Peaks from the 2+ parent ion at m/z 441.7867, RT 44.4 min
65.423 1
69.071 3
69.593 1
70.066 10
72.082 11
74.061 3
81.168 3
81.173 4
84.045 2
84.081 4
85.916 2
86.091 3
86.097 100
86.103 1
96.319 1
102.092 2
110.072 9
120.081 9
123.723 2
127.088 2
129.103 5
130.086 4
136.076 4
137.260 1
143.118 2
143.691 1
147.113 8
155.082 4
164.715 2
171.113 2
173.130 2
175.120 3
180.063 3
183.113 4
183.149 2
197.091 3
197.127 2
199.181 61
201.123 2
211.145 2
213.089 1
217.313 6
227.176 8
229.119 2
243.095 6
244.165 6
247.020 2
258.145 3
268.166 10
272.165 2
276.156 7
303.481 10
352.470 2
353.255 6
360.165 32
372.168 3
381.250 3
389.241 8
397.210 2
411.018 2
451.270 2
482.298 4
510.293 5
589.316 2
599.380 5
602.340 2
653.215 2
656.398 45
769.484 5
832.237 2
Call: LIGPLLEK [99%]
Formula: C42H75N9O11
Monoisotopic mass: 881.5586 Da
Precursor error: +0.3 ppm
Explained intensity: 64%
Bonds covered: 7 of 7
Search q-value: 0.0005
Protein: Twinfilin (twf, Q9VFM9)
Position in protein: 56-63
Organism: Drosophila melanogaster
Neutral mass: 881.559 Da
Order not fixed by the main ion series: none
Fragment annotation: 70.07 = imm(P), 84.05 = imm(E-H2O), 84.08 = imm(K-NH3), 86.10 = imm(L/I), 127.09 = int GP-CO, 129.10 = y1-H2O, 130.09 = y1-NH3, 143.12 = int IG-CO, 147.11 = y1, 155.08 = int GP, 171.11 = int IG, 183.15 = int PL-CO, 199.18 = a2, 211.15 = int PL, 227.18 = b2, 258.15 = y2-H2O, 268.17 = int IGP, 276.16 = y2, 353.26 = a4, 381.25 = b4, 389.24 = y3, 599.38 = y5, 656.40 = y6, 769.48 = y7

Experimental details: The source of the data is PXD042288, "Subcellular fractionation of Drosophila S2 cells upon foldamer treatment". The sample is from Drosophila melanogaster. Conditions of this sample: material: cultured cells; medium: Schneider's Drosophila medium; time: 48 h. Protease used: trypsin. The instrument was Q Exactive HF, and the fragmentation method was HCD.